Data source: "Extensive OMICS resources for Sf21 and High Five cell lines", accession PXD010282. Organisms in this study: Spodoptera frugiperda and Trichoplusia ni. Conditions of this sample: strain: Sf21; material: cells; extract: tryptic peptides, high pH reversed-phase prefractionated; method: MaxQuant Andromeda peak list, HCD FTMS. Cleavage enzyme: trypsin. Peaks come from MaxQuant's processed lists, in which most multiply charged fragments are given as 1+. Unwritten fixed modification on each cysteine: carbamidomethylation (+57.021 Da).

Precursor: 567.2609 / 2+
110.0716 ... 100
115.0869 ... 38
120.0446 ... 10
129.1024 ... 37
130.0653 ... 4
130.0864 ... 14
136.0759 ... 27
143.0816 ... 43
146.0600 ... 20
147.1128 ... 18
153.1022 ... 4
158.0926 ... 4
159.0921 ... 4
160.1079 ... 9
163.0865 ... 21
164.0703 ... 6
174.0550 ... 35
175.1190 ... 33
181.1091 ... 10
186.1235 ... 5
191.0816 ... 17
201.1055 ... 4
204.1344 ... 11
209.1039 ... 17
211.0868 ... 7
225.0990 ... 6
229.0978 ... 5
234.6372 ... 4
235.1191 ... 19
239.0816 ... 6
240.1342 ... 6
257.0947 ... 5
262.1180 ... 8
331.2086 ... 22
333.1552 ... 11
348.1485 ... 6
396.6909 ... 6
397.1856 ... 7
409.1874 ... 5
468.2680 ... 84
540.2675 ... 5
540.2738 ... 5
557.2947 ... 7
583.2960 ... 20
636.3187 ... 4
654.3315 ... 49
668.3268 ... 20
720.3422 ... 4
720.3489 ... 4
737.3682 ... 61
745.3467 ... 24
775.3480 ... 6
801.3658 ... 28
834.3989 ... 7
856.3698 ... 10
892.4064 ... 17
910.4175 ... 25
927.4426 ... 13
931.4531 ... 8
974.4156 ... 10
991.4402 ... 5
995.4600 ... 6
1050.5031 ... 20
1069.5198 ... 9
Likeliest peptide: AAW[Trp->Kynurenin]M[Oxidation]ADHGVR
ID confidence: 0.90
Precursor mass error: -1.0 ppm; Intensity explained: 50%; Cleavages seen: 7 of 9; Observed mass: 1132.507 Da; Order taken from the database: G8-V9
Fragment annotation:
imm H: 110.07
a_2+: 115.09
b_2+: 143.08
y_1-NH3+: 158.09
imm W: 159.09
y_1+: 175.12
int. AW[Trp->Kynurenin]: 262.12
y_3+: 331.21
b_3+: 333.16
y_4+: 468.27
y_5+: 583.30
y_6-H2O+: 636.32
y_6+: 654.33
y_7-CH4SO+: 737.37
y_7+: 801.37
y_8-CH4SO+: 927.44
y_8-NH3+: 974.42
y_8+: 991.44